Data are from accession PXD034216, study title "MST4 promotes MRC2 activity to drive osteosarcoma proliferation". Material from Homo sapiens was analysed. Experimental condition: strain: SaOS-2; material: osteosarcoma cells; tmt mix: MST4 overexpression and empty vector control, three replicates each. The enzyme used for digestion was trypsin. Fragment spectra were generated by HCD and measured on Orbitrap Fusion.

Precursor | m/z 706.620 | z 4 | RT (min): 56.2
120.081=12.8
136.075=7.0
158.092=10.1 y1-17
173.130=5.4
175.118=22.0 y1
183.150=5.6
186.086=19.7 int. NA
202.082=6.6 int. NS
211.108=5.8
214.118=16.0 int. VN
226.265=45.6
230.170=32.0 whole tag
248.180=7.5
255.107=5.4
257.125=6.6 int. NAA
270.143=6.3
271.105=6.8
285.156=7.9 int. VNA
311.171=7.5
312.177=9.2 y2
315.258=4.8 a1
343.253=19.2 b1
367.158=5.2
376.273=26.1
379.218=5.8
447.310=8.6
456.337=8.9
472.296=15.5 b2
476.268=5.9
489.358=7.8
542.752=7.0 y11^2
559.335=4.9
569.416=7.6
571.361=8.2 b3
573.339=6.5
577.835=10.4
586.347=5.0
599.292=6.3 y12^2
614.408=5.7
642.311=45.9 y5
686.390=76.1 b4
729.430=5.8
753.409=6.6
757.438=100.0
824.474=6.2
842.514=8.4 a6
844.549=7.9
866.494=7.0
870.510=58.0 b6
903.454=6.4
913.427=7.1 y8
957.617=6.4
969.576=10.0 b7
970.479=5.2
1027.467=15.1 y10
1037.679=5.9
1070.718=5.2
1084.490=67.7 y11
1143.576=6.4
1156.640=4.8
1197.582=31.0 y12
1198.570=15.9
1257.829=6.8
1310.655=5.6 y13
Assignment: [TMT6plex]-LEVDAIVNAANSSLLGGGGVDGC[Carbamidomethyl]IHR, 0.99
Chemical formula: C116[13C]4H200N35[15N]O40S
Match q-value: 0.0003
Measured neutral mass: 2822.451 Da